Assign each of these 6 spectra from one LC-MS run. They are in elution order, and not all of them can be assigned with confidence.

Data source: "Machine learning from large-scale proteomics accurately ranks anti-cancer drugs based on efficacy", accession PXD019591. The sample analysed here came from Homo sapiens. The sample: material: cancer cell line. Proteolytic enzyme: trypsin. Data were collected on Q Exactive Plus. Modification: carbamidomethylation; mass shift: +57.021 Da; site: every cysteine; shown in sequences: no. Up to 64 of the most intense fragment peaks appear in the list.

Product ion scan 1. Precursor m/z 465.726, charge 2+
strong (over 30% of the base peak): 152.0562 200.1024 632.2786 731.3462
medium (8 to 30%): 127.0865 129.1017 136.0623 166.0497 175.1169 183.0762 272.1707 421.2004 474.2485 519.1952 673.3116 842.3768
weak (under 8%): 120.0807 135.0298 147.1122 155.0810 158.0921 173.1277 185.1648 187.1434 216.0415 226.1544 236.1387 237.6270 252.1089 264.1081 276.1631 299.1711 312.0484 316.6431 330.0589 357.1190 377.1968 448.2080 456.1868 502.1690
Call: AQVIY[+79.9663]TR (0.99)
Protein: Small ribosomal subunit protein eS25 (RPS25, P62851); Order taken from the database: A1-Q2
Matched peaks: 158.0921 [y1-NH3] | 175.1169 [y1] | 183.0762 [b2-NH3] | 200.1024 [b2] | 216.0415 [Imm-Y(ph)] | 276.1631 [y2] | 299.1711 [b3] | 316.6431 [y4(2+)] | 357.1190 [int IY[+79.9663]] | 421.2004 [y6-H2O(2+)] | 456.1868 [int VIY[+79.9663]] | 502.1690 [y3-NH3] | 519.1952 [y3] | 632.2786 [y4] | 731.3462 [y5] | 842.3768 [y6-NH3]

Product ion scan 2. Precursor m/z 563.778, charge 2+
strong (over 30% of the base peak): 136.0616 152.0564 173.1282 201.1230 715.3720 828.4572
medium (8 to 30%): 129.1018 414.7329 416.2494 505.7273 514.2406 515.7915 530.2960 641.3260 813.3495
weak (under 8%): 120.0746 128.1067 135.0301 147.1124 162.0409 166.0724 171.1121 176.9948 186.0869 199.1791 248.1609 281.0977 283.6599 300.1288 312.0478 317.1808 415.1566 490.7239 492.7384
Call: SLLGQNVS[+79.9663]TK (0.95)
Protein: Trafficking protein particle complex subunit 9 (TRAPPC9, Q96Q05); Order taken from the database: S1-L2, G4-V7
Matched peaks: 129.1018 [y1-H2O] | 147.1124 [y1] | 171.1121 [int LG] | 173.1282 [a2] | 186.0869 [int GQ] | 201.1230 [b2] | 248.1609 [y2] | 300.1288 [int GQN] | 317.1808 [y3-H3PO4] | 414.7329 [y8-H3PO4(2+)] | 415.1566 [y3] | 416.2494 [y4-H3PO4] | 530.2960 [y5-H3PO4] | 715.3720 [y7-H3PO4] | 813.3495 [y7] | 828.4572 [y8-H3PO4]

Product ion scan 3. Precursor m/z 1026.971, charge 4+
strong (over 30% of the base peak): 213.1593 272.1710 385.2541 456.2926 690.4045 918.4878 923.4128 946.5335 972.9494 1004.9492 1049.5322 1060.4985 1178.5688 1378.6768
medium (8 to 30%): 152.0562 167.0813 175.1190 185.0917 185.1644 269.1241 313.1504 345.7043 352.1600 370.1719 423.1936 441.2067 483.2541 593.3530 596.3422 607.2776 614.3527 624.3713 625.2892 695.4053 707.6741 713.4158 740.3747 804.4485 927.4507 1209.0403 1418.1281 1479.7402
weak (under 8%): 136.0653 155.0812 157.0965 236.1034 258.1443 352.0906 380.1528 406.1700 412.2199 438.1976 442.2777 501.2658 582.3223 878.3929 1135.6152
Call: IVVGSSVAPGNTAPS[+79.9663]PSSPTS[+79.9663]PTSDATTSLEMNNPHAIPR (0.25) / IVVGSSVAPGNTAPSPSS[+79.9663]PTS[+79.9663]PTSDATTSLEMNNPHAIPR (0.20) / IVVGSSVAPGNT[+79.9663]APSPSSPTS[+79.9663]PTSDATTSLEMNNPHAIPR (0.05) / something else (0.50)
The fragments leave the site open.
Matched peaks (best match): 155.0812 [int PG] | 157.0965 [int VG] | 167.0813 [int PS-H2O] | 175.1190 [y1] | 185.0917 [int PS] | 185.1644 [a2] | 213.1593 [b2] | 258.1443 [int SVA] | 269.1241 [int PGN] | 272.1710 [y2] | 345.7043 [y6(2+)] | 352.0906 [int S[+79.9663]PS] | 370.1719 [int PGNT] | 385.2541 [y3] | 441.2067 [int PGNTA] | 456.2926 [y4] | 593.3530 [y5] | 624.3713 [b7-H2O] | 690.4045 [y6] | 695.4053 [b8-H2O] | 713.4158 [b8] | 740.3747 [y13(2+)] | 804.4485 [y7] | 918.4878 [y8] | 927.4507 [y17(2+)] | 1049.5322 [y9] | 1135.6152 [b13-H2O] | 1178.5688 [y10] | 1209.0403 [y22(2+)] | 1378.6768 [y12] | 1479.7402 [y13]

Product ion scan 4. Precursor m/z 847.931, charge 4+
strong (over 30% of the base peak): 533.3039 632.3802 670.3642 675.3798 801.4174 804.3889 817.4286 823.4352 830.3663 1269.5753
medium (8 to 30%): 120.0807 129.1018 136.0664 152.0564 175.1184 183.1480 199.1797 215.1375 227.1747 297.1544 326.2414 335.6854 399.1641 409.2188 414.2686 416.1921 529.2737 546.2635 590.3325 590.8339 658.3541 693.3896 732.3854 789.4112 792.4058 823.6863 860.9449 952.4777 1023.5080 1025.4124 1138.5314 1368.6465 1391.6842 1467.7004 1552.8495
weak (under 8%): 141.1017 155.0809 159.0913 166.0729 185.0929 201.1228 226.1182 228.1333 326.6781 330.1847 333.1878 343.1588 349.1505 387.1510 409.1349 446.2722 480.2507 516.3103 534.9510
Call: LNS[+79.9663]VQSSERPLFLVHPIEGSTTVFHSLASR (0.60) / LNSVQS[+79.9663]SERPLFLVHPIEGSTTVFHSLASR (0.15) / LNSVQSS[+79.9663]ERPLFLVHPIEGSTTVFHSLASR (0.10)
The fragments leave the site open.
Protein: Fatty acid synthase (FASN, P49327)
Matched peaks (best match): 120.0807 [Imm-F] | 175.1184 [y1] | 228.1333 [b2] | 297.1544 [b3-H3PO4] | 326.6781 [y6-H2O(2+)] | 333.1878 [y3] | 335.6854 [y6(2+)] | 409.2188 [y7(2+)] | 446.2722 [y4] | 533.3039 [y5] | 670.3642 [y6] | 792.4058 [y15-H2O(2+)] | 801.4174 [y15(2+)] | 817.4286 [y7] | 823.4352 [precursor-H3PO4(4+)] | 823.6863 [precursor-H3PO4(4+) M+1] | 860.9449 [y16-H2O(2+)] | 1391.6842 [y13] | 1552.8495 [b14-H3PO4]

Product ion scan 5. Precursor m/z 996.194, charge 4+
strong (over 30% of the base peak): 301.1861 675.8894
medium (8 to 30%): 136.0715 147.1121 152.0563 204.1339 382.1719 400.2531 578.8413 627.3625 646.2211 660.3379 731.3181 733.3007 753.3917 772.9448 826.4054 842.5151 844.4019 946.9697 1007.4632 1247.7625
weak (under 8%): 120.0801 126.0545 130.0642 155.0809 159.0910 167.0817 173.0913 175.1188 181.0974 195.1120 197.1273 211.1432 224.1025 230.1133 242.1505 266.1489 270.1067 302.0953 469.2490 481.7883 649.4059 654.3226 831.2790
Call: TAGEDTGVIYPSVEDSQEVCTTSFSTS[+79.9663]PPSQLMVPGK (0.45) / TAGEDTGVIYPSVEDSQEVCTTSFSTSPPS[+79.9663]QLMVPGK (0.10) / TAGEDTGVIYPSVEDSQEVCTTSFST[+79.9663]SPPSQLMVPGK (0.05) / TAGEDTGVIYPSVEDSQEVCTTSFS[+79.9663]TSPPSQLMVPGK (0.05) / something else (0.35)
The fragments leave the site open.
Matched peaks (best match): 120.0801 [Imm-F] | 147.1121 [y1] | 155.0809 [b2-H2O] | 173.0913 [b2] | 195.1120 [int PP] | 197.1273 [int VP] | 204.1339 [y2] | 230.1133 [b3] | 242.1505 [int QL] | 266.1489 [y5(2+)] | 301.1861 [y3] | 302.0953 [int GED] | 400.2531 [y4] | 654.3226 [int PPSQLM] | 731.3181 [b8] | 844.4019 [b9] | 1007.4632 [b10]

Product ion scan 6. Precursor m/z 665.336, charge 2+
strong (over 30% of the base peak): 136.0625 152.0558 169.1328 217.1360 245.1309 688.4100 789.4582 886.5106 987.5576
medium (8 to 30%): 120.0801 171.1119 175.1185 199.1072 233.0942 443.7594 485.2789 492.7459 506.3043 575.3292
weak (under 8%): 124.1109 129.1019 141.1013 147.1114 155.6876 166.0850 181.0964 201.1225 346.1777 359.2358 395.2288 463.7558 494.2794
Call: LMTPTLS[+79.9663]FLAR (0.99)
Protein: MAP7 domain-containing protein 1 (MAP7D1, Q3KQU3); Order taken from the database: L1-M2, P4-S7, L9-A10
Matched peaks: 120.0801 [Imm-F] | 171.1119 [int TP-CO] | 175.1185 [y1] | 181.0964 [int TP-H2O] | 199.1072 [int TP] | 217.1360 [a2] | 233.0942 [int MT] | 245.1309 [b2] | 346.1777 [b3] | 359.2358 [y3] | 395.2288 [y7-H3PO4(2+)] | 443.7594 [y8-H3PO4(2+)] | 492.7459 [y8(2+)] | 494.2794 [y9-H3PO4(2+)] | 506.3043 [y4] | 575.3292 [y5-H3PO4] | 688.4100 [y6-H3PO4] | 789.4582 [y7-H3PO4] | 886.5106 [y8-H3PO4] | 987.5576 [y9-H3PO4]